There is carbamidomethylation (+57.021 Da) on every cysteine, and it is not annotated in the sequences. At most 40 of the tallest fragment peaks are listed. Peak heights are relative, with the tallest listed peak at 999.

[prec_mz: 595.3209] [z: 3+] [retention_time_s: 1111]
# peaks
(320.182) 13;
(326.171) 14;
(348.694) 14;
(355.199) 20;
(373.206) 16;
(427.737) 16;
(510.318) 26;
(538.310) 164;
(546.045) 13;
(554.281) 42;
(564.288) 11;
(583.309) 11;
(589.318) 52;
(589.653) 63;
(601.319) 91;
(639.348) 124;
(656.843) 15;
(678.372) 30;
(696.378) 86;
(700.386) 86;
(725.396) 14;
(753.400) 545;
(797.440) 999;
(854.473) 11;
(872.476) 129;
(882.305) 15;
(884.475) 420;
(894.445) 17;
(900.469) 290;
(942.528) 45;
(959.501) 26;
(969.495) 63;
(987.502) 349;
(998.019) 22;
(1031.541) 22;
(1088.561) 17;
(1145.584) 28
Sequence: ELRAETVTSTTTFSIK - 60% or something else - 40%
Neutral mass: 1782.941 Da
Assignments: 348.694: y6^2 | 589.318: precursor-H2O^3 | 589.653: precursor-NH3^3 | 678.372: y6-H2O | 797.440: y7 | 872.476: a8 | 884.475: y8 | 900.469: b8 | 969.495: b9-H2O | 987.502: b9 | 1088.561: b10

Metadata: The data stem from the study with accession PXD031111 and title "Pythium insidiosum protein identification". Material from Pythium sp. PV So7 was analysed. The study profiles the secreted/extracellular proteome (secretome) of the human and animal pathogenic oomycete Pythium insidiosum, strain Pi-S, a clinical isolate. Cell-free culture filtrates from cultures grown at ambient (25 °C) and body (37 °C) temperature were analysed in duplicate to find temperature-responsive secreted proteins. Digestion was done with trypsin. Run on Bruker Daltonics micrOTOF series.